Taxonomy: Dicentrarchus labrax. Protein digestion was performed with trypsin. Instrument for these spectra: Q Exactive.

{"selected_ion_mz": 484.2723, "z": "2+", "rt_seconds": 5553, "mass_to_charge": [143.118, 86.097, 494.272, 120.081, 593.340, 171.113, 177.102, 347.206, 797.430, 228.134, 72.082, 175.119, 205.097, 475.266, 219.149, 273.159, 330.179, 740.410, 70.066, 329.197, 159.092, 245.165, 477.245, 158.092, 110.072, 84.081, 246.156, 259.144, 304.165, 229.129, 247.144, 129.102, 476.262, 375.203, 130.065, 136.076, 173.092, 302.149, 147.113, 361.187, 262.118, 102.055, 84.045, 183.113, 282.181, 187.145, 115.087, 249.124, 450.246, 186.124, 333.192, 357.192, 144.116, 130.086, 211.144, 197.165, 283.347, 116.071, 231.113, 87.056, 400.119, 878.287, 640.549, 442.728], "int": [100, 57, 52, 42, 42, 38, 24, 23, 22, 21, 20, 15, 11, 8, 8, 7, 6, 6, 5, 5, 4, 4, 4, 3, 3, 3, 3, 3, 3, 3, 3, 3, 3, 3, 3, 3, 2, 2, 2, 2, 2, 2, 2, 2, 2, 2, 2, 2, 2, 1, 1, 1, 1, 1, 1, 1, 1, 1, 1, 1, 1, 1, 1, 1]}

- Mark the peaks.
    72.08 immonium V
  86.10 immonium L/I
  120.08 immonium F
  143.12 a(2)
  158.09 y(1)-NH3
  171.11 b(2)
  173.09 int TA
  175.12 y(1)
  177.10 int GF-CO
  205.10 int GF
  219.15 int FV-CO
  228.13 b(3)
  229.13 y(2)-NH3
  231.11 int FT-H2O
  246.16 y(2)
  247.14 int FV
  249.12 int FT
  304.17 int GFV
  329.20 y(3)-H2O
  330.18 y(3)-NH3
  347.21 y(3)
  357.19 b(4)-H2O
  375.20 b(4)
  475.27 precursor-H2O++
  476.26 y(4)-H2O
  477.25 y(4)-NH3
  494.27 y(4)
  593.34 y(5)
  740.41 y(6)
  797.43 y(7)

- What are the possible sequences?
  {"GLGFVFTAR": 0.99}